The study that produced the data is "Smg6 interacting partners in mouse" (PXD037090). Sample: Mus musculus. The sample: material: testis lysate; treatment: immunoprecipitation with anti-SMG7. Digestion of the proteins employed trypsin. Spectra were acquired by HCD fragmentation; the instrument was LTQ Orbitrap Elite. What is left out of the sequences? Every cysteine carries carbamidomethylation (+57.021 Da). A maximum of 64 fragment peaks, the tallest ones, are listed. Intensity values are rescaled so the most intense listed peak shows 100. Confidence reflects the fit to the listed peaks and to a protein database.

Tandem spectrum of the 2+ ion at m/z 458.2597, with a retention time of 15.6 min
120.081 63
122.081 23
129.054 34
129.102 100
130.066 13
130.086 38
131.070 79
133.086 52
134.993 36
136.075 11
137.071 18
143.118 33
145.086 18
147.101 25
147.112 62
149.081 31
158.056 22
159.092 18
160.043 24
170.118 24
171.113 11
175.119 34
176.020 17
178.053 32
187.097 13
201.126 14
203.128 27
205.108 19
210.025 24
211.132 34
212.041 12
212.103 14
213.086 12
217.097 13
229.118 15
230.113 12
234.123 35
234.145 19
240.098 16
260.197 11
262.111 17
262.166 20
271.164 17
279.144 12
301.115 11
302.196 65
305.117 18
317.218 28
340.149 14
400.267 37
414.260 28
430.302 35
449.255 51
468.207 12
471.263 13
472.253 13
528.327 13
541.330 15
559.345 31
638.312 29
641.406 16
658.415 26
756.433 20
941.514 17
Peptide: QEVELGLK, 0.99
Share of listed intensity explained: 29% | Bond coverage: 6 of 7 | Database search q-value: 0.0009 | Order taken from the database: Q1-E2
What each peak is: 129.102 is y1-H2O, 130.086 is y1-NH3, 147.112 is y1, 230.113 is a2, 240.098 is b2-H2O, 260.197 is y2, 317.218 is y3, 340.149 is b3-NH3, 430.302 is y4, 449.255 is precursor-H2O 2+, 468.207 is b4-H2O, 541.330 is y5-H2O, 559.345 is y5, 638.312 is b6-H2O, 658.415 is y6